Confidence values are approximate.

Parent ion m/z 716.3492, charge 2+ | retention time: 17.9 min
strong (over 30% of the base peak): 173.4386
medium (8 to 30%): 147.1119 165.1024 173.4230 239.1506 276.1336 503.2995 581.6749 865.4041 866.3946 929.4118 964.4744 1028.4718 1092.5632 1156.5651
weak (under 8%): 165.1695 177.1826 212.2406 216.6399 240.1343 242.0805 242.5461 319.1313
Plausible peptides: {"FQKVSQEM(+15.99)YQK": "fairly confident"}
Modifications: oxidation on M8; Formula: C63H98N16O20S; Error: -1.8 ppm; Cleavages seen: 4 of 10; Protein: Chaperone protein DnaK (dnaK, Q182E8); Location: 569-579; Taxon: Clostridioides difficile; Order taken from the database: F1-Q2, S5-Q10
Annotated peaks: 147.11 is y1, 929.41 is y7, 1028.47 is y8, 1156.57 is y9, 276.13 is b2, 503.30 is b4, 865.40 is y7-CH4SO, 964.47 is y8-CH4SO, 1092.56 is y9-CH4SO

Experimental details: The sample originates from Clostridioides difficile 630. The sample: strain: 630; material: cell lysate; extract: RNA-bait pull-down eluate (streptavidin beads). Proteolysis: trypsin. Fragment spectra were generated by HCD and measured on Orbitrap Fusion.